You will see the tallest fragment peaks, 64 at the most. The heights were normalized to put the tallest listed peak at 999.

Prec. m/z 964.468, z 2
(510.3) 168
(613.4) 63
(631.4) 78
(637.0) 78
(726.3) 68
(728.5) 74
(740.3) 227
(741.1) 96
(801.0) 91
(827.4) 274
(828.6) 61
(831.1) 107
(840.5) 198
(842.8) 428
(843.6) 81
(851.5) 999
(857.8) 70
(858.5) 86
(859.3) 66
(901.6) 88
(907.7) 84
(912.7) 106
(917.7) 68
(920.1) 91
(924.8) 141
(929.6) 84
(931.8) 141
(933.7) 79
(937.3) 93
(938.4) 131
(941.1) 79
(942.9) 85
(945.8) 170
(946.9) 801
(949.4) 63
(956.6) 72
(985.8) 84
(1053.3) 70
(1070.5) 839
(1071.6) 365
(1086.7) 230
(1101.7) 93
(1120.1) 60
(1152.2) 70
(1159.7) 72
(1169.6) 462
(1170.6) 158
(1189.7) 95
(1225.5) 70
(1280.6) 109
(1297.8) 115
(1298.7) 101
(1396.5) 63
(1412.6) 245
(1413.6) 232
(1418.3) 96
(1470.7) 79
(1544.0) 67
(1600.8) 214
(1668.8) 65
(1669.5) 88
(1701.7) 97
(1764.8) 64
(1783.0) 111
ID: LLTGMDQVNESTESYIK
ID confidence: 99%
Monoisotopic mass: 1926.9245 Da
Cleavages seen: 11 of 16
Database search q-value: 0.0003
Protein match: Uncharacterized protein (SAMN02745229_02554, A0A1M5ZQ10)
Measured neutral mass: 1926.921 Da
Order not fixed by the main ion series: G4-M5, T12-E13, S14-Y15, I16-K17
Labelled peaks: y4 510.3; y6 740.3; y7 827.4; y8 956.6; y9 1070.5; y10 1169.6; y11 1297.8; y12 1412.6; y14 1600.8; y14 2+ 801.0; y15 1701.7; y15 2+ 851.5; b6 631.4; b8 858.5; b10 1101.7; b15 1668.8; y11-NH3 1280.6; b6-H2O 613.4; b8-H2O 840.5; b16-NH3 1764.8; y6 13C 741.1; y7 13C 828.6; y9 13C 1071.6; y10 13C 1170.6; y11 13C 1298.7; y12 13C 1413.6

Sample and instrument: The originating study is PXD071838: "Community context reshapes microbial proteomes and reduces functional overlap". Proteins were cut into peptides with trypsin. Fragmented by CID. Fragment masses are of low resolution, good to about 0.5 m/z.